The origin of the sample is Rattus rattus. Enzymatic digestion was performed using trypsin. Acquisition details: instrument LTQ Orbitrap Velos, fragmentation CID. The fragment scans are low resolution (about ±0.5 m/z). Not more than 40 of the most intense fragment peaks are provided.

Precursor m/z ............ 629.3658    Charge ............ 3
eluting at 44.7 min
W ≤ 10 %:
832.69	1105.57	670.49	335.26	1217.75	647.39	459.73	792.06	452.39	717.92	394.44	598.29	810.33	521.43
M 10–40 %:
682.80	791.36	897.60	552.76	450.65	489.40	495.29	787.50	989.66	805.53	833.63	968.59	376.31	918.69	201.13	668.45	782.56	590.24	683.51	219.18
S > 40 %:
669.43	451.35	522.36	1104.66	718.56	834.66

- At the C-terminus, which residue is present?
  K, lysine.

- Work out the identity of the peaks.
  451.35 is y(1), 522.36 is y(2), 669.43 is y(3), 335.26 is y(3)(2+), 782.56 is y(4), 897.60 is y(5), 968.59 is y(6), 376.31 is b(1), 489.40 is b(2), 647.39 is b(4), 805.53 is b(6), 918.69 is b(7), 459.73 is b(7)(2+), 989.66 is b(8), 495.29 is b(8)(2+), 1104.66 is b(9), 552.76 is b(9)(2+), 1217.75 is b(10), 682.80 is b(11)(2+), 787.50 is b(6)-H2O, 394.44 is b(6)-H2O(2+), 718.56 is b(12)(2+) or b(5), 452.39 is y(1) iso1, 670.49 is y(3) iso1, 1105.57 is b(9) iso1

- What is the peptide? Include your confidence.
  [+304.2054]-AITGASLADIM[+15.9949]AK[+304.2054], 99%

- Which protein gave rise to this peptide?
  Large ribosomal subunit protein eL24 (Rpl24, P83732, Rattus norvegicus), residues 81 to 93 (not unique: other genes encoding it, 1).

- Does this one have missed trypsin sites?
  No.